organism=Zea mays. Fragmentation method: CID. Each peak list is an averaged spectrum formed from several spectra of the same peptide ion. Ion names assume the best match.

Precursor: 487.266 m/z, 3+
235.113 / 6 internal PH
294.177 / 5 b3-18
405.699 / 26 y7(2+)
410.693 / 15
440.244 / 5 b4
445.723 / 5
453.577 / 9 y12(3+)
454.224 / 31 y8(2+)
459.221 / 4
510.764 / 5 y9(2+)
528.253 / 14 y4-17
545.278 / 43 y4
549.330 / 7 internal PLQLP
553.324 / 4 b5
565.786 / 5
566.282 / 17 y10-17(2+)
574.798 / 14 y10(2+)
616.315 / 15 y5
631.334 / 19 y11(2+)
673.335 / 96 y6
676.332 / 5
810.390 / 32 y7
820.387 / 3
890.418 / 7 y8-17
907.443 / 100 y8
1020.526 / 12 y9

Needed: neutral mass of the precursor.
1458.776 Da. Working: subtract the proton mass 1.00728 from the m/z, then multiply by 3.

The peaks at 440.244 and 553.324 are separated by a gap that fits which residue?
The residue mass of leucine or isoleucine (L/I) is 113.084, which matches the gap of 113.080.

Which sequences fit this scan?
{"TPLQLPHGAPC[Carbamidomethyl]IR": "very strong"}